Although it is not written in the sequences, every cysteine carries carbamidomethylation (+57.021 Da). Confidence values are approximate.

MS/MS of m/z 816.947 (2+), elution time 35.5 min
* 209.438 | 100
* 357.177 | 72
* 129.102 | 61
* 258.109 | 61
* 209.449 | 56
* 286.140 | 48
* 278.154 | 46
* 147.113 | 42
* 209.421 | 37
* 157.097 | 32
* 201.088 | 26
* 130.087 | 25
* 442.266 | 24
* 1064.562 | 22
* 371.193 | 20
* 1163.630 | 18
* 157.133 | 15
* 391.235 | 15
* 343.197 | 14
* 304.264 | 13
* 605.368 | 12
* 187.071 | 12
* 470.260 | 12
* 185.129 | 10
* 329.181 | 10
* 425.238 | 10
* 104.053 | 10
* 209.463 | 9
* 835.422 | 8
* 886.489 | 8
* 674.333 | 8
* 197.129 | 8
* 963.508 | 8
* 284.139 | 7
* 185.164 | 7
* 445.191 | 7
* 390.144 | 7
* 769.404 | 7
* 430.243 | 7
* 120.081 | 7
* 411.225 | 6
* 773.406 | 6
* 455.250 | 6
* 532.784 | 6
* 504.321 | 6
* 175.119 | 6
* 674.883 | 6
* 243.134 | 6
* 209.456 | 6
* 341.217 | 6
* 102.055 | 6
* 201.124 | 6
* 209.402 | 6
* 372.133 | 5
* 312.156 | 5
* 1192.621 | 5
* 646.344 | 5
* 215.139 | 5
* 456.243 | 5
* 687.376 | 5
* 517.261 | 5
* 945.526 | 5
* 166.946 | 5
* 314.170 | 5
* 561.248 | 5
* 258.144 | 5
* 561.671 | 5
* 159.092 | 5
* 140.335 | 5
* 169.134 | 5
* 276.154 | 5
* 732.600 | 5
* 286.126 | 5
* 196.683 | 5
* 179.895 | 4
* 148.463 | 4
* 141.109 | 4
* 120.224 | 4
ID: VGEAIVTKDDTLLMK, probability 0.99
Modifications: none
Formula: C71H125N17O24S
Calculated monoisotopic mass: 1631.8804 Da
Matched intensity: 52%
Bonds covered: 12 of 14
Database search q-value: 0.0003
Precursor neutral mass: 1631.879 Da
Marked peaks:
ion	m/z
Imm-E	102.06
Imm-M	104.05
a2	129.10
y1-NH3	130.09
y1	147.11
b2	157.10
internal GEA	258.11
a3	258.14
y2	278.15
b3	286.14
internal EAI	314.17
a4	329.18
b4	357.18
internal GEAI	371.19
y3	391.24
a5	442.27
internal DDTL	445.19
b5	470.26
y4	504.32
y9^2+	532.78
y5	605.37
y7	835.42
y8	963.51
y9	1064.56
y10	1163.63

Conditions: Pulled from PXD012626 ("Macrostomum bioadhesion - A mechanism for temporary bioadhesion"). The material is from Macrostomum lignano. Recorded for this sample: strain: DV1. Digestion enzyme: trypsin. MS2 spectra: HCD, acquired on Q Exactive.